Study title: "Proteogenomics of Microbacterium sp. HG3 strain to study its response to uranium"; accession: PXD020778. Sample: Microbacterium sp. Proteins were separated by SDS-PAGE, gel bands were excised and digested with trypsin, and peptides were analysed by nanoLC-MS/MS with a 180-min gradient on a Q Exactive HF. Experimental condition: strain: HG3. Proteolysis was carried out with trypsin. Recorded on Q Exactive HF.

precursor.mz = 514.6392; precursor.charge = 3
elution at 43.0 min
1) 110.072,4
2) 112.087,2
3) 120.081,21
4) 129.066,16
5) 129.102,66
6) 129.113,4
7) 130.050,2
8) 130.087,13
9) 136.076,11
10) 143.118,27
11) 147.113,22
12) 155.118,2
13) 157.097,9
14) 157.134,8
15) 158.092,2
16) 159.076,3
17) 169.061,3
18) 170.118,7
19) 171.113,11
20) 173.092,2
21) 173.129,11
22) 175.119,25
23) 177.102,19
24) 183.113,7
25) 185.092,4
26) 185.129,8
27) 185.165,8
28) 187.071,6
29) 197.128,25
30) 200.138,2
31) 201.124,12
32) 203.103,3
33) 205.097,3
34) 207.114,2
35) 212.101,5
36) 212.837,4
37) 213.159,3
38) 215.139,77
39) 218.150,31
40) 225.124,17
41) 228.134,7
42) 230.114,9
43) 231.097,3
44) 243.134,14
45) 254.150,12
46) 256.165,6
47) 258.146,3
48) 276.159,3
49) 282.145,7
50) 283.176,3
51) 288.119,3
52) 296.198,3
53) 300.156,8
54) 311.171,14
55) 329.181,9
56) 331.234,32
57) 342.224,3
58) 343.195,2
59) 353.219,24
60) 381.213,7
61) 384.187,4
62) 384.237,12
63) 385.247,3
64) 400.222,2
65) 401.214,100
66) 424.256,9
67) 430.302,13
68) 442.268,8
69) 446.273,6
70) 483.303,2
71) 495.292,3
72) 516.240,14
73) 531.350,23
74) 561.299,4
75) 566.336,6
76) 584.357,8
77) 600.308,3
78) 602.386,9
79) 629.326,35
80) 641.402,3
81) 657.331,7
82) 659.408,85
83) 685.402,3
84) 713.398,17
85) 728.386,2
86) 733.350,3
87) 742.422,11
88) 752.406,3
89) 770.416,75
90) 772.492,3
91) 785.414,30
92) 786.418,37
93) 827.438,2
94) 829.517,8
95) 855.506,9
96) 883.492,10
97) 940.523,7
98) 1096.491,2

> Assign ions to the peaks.
147.113 y1+ +K; 218.150 y2+ +A; 331.234 y3+ +L; 430.302 y4+ +V; 531.350 y5+ +T; 602.386 y6+ +A; 659.408 y7+ +G; 772.492 y8+ +L; 829.517 y9+ +G; 228.134 b2+ +LN; 384.237 b3+ +R; 483.303 b4+ +V; 584.357 b5+ +T; 713.398 b6+ +E; 770.416 b7+ +G; 883.492 b8+ +L; 940.523 b9+ +G; 129.102 y1-H2O+; 130.087 y1-NH3+; 201.124 y2-NH3+; 641.402 y7-H2O+; 566.336 b5-H2O+; 752.406 b7-H2O+; 200.138 a2+; 685.402 a6+; 742.422 a7+; 855.506 a8+; 212.101 internal-GAT-H2O; 230.114 internal-GAT; 282.145 internal-EGL-H2O; 288.119 internal-TEG; 300.156 internal-EGL; 329.181 internal-GATV; 343.195 internal-LGAT; 385.247 internal-ATVL; 112.087 immonium R-NH3; 129.113 immonium R

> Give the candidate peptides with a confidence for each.
1. LNRVTEGLGATVLAK (prob. 99%)

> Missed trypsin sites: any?
1 (after R3).